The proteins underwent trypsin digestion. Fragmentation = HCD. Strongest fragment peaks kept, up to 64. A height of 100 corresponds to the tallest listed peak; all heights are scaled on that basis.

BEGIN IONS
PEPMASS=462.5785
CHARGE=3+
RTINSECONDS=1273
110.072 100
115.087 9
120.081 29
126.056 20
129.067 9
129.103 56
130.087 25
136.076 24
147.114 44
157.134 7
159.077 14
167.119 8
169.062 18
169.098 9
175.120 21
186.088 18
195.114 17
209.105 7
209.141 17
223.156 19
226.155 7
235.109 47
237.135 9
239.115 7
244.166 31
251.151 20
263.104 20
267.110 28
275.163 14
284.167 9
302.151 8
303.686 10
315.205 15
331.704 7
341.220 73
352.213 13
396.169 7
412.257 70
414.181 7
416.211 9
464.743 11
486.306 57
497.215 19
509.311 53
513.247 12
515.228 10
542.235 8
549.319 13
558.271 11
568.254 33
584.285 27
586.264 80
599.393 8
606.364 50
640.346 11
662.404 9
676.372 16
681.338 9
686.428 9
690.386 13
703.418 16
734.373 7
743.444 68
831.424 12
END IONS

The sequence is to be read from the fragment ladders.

Neutral mass 1384.714 Da (precursor m/z 462.5785, 3+).

Stepping through the y ions from the C-terminus, beginning from water plus a proton (19.018):
y1 147.114: +128.096 = K
y3 315.205: +168.091 = a gap that fits A + P (order open)
y4 412.257: +97.052 = P
y5 509.311: +97.054 = P
y6 606.364: +97.053 = P
y7 703.418: +97.054 = P
From the last y ion to the intact peptide (MH+): 682.30 = an unread stretch

The b series goes from the N-terminus, and its starting value is a proton (1.007):
b2 267.110: +266.103 = a gap that fits E + H (order open)
b3 414.181: +147.071 = F
b4 515.228: +101.047 = T
b5 586.264: +71.036 = A

From b 586.264, y 703.418 and the neutral mass: 97.05 = P

Result: (266.103 Da)FTAPPPPP(168.091 Da)K, incomplete where a mass is shown.

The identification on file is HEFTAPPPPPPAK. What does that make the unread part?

266.103 = HE (calculated 266.102)
168.091 = PA (calculated 168.090)
Its calculated mass is 1384.714 Da, and the precursor gives 1384.714.

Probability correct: 0.98
Peak assignments:
immonium H 110.072
immonium F 120.081
y_1-H2O 129.103
y_1-NH3 130.087
y_1 147.114
int. PP-CO 167.119
int. AP 169.098
int. PP 195.114
a_2 239.115
b_2 267.110
y_6++ 303.686
y_3 315.205
y_7++ 352.213
b_3-H2O 396.169
y_4 412.257
b_3 414.181
b_4-H2O 497.215
y_5 509.311
b_4 515.228
a_5 558.271
b_5-H2O 568.254
b_5 586.264
y_6 606.364
y_7 703.418
Apparently also in the isolation window: DFIHAPPK, charge 2, m/z 462.75; its peaks: y_2 244.166, b_2 263.104, y_3 341.220, b_4 513.247, y_5 549.319, b_5 584.285, y_6 662.404, b_6 681.338